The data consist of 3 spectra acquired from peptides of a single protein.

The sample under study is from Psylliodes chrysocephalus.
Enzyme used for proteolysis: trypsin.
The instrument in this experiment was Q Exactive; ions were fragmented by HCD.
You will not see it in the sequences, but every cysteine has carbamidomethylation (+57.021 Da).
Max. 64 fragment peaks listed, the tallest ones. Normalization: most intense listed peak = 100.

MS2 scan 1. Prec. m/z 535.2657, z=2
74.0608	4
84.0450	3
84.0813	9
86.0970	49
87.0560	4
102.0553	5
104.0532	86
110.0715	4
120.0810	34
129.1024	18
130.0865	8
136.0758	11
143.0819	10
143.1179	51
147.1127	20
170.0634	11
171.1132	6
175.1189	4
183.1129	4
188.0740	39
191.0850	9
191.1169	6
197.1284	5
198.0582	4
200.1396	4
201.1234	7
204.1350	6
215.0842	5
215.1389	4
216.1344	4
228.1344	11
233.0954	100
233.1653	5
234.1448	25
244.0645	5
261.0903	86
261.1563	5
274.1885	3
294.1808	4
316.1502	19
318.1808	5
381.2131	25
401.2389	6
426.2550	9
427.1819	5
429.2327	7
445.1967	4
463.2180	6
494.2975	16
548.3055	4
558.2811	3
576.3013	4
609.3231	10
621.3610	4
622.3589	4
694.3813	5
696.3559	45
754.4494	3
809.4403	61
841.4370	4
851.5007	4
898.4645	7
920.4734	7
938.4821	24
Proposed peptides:
  MELSDLFSK	confident
Fragment annotation: {"a_2": 233.0954, "imm(M)": 104.0532, "b_2": 261.0903, "y_7": 809.4403, "imm(L/I)": 86.0970, "y_6": 696.3559, "imm(F)": 120.0810, "y_3": 381.2131, "y_2": 234.1448, "y_8": 938.4821, "y_1": 147.1127, "int LSD": 316.1502, "y_1-H2O": 129.1024, "y_4": 494.2975, "y_5": 609.3231, "imm(K-NH3)": 84.0813, "y_1-NH3": 130.0865, "y_8-H2O": 920.4734, "int LS": 201.1234, "int LSDL": 429.2327, "int SDLF": 463.2180, "imm(E)": 102.0553, "int LS-H2O": 183.1129, "y_2-H2O": 216.1344, "imm(E-H2O)": 84.0450}

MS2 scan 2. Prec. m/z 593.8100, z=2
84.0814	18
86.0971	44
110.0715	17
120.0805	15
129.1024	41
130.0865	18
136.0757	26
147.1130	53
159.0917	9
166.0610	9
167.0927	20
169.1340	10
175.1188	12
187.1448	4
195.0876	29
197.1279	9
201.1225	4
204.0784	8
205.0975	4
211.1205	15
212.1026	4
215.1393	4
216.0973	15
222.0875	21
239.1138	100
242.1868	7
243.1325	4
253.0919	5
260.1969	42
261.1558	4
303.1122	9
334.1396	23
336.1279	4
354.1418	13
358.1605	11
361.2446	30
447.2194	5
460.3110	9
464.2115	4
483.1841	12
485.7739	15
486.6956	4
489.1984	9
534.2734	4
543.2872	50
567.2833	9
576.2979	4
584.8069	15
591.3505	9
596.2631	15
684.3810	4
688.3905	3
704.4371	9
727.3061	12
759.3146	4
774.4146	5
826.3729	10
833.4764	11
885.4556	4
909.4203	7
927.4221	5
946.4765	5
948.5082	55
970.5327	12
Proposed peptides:
  THDEIMVTLK	confident
Fragment annotation: {"b_2": 239.1138, "y_8": 948.5082, "y_1": 147.1130, "y_9^2+": 543.2872, "imm(L/I)": 86.0971, "y_2": 260.1969, "y_1-H2O": 129.1024, "y_3": 361.2446, "y_1-NH3": 130.0865, "imm(K-NH3)": 84.0814, "imm(H)": 110.0715, "a_2": 211.1205, "b_5": 596.2631, "parent-H2O^2+": 584.8069, "b_3": 354.1418, "b_6": 727.3061, "b_4": 483.1841, "y_7": 833.4764, "int DEI": 358.1605, "b_7": 826.3729, "y_6": 704.4371, "int DEIM": 489.1984, "int TL-H2O": 197.1279, "y_4": 460.3110, "y_5": 591.3505, "y_2-H2O": 242.1868, "b_8-H2O": 909.4203, "b_8": 927.4221, "int HD": 253.0919, "int EI": 243.1325, "b_8^2+": 464.2115, "y_9-H2O^2+": 534.2734, "b_3-H2O": 336.1279, "int TL-CO": 187.1448, "int TL": 215.1393, "int VT": 201.1225}

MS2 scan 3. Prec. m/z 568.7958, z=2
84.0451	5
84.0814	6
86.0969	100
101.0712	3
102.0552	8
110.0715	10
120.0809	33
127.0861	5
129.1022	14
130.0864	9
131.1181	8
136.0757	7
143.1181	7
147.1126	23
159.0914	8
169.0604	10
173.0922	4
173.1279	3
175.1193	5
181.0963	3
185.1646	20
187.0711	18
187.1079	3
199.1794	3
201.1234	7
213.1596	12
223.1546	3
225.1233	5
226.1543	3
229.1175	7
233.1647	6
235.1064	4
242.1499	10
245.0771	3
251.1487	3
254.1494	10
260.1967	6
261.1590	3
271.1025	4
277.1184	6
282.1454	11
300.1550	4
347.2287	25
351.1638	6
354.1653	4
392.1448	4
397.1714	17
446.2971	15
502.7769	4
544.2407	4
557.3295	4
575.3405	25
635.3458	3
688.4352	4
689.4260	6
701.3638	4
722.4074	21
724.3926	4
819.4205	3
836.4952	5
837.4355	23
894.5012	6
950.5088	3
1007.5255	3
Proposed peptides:
  EGLDFEVSIK	confident
Fragment annotation: {"imm(L/I)": 86.0969, "imm(F)": 120.0809, "y_5": 575.3405, "y_3": 347.2287, "y_7": 837.4355, "y_1": 147.1126, "y_6": 722.4074, "b_2": 187.0711, "b_4-H2O": 397.1714, "y_4": 446.2971, "y_1-H2O": 129.1022, "b_3-H2O": 282.1454, "b_2-H2O": 169.0604, "y_1-NH3": 130.0864, "a_1": 102.0552, "int LD": 229.1175, "int SI": 201.1234, "y_2": 260.1967, "imm(K-NH3)": 84.0814, "int FE": 277.1184, "imm(E-H2O)": 84.0451, "b_5-H2O": 544.2407, "y_5-H2O": 557.3295, "b_3": 300.1550, "int DFE": 392.1448, "int SI-CO": 173.1279, "int VS": 187.1079, "y_7-H2O": 819.4205}

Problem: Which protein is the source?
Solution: Vitellogenin domain-containing protein (PSYICH_LOCUS4632, A0A9P0G871).